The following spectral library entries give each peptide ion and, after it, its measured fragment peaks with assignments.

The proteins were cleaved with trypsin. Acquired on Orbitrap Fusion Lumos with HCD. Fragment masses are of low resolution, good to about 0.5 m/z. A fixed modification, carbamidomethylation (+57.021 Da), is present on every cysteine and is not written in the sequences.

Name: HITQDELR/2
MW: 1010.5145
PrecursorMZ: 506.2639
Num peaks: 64
173.19 4
175.12 8 y1+
178.16 4
187.21 11
188.19 4
201.13 9
215.15 4
223.23 54 a2+
224.21 7
229.15 13
243.16 3
247.09 3
251.17 30 b2+
252.12 4
258.20 4
260.19 12
267.18 9
275.15 3
278.20 26
288.28 15 y2+
289.36 3
290.22 3
315.28 3
352.28 3 b3+
360.17 3
391.29 12
402.18 5
411.33 9
417.30 11 y3+
418.19 4 y3+ 13C
438.35 7
465.37 3
474.80 16
483.86 10
488.33 15
489.30 12
497.47 14 precursor-H2O++
498.27 4
532.34 6 y4+
534.33 7
595.47 3 b5+
660.42 6 y5+
661.38 3 y5+ 13C
697.40 11
717.37 4
718.36 14
719.32 4
724.38 6 b6+
725.38 5
741.43 4
743.45 4 y6-H2O+
744.44 3
761.44 100 y6+
762.42 44 y6+ 13C
778.35 3
795.46 5
796.48 12
797.37 5
812.44 14
865.49 4
874.50 40 y7+
875.47 19 y7+ 13C
876.38 3
913.44 10
Assignment confidence: high, 99%

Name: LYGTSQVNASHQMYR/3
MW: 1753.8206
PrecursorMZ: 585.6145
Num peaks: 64
175.13 24 y1+
199.17 15
244.11 27
249.20 59 a2+
250.08 14
341.24 15
356.16 16
358.22 15
406.25 13
411.24 22
438.20 17
439.29 16
440.13 15
455.27 21
456.33 14
469.28 19 y3+
470.37 27
471.43 15
486.50 14
498.09 17
503.57 17
504.39 13
507.44 14
522.24 14 b5+
528.40 17
532.34 13
533.49 19
543.42 14
549.41 13
553.47 15 y9++
557.02 21
558.08 13
564.23 14
567.40 32
568.25 34
569.24 17
576.40 32
577.32 23
597.24 25 y4+
609.46 14
617.37 15 y10++
646.15 17
652.54 15
660.70 25
661.47 21
698.43 18
711.77 17
731.14 23
731.83 24
735.42 15
740.17 100 y13++
741.14 29
769.41 13
794.60 16
813.24 16
821.46 69 y6+ or y14++
822.45 33
840.44 15
892.45 20 y7+
994.54 18
1006.51 66 y8+
1007.49 39 y8+ 13C
1105.56 28 y9+
1106.51 16 y9+ 13C
Assignment confidence: high, 99%

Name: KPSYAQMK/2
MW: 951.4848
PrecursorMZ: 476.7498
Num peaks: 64
157.16 2
165.18 2
181.16 1
185.15 3
200.17 2
208.21 2
209.16 3 b2-NH3+
226.24 7 b2+
251.14 2
260.19 3 y2-H2O+
278.25 8 y2+
330.23 3
339.27 2
348.23 4
363.24 3
388.26 3 y3-H2O+
389.24 6 y3-NH3+
390.27 1 y3-NH3+ 13C
391.24 1
406.32 5 y3+
412.90 31 y7++
413.73 2
419.28 6
436.33 3
450.30 3
458.45 1
459.42 6
460.26 2
468.15 26 precursor-H2O++
468.84 10
519.33 2
529.35 3 b5-H2O+
530.33 3 b5-NH3+
547.33 17 b5+
548.32 6 b5+ 13C
564.42 4
602.37 3
640.38 13 y5+
641.38 5 y5+ 13C
657.44 2
658.42 5 b6-NH3+
659.44 2 b6-NH3+ 13C
660.38 2
661.36 2
675.42 8 b6+
676.41 4 b6+ 13C
678.35 7
679.35 3
696.41 2
709.42 3 y6-H2O+
710.46 2
727.45 36 y6+
728.43 16 y6+ 13C
730.43 2
737.47 2
788.38 2
789.45 3 b7-NH3+
790.42 2
806.49 9 b7+
807.45 9
808.44 2
824.47 100 y7+
825.42 53 y7+ 13C
826.45 3
Assignment confidence: high, 99%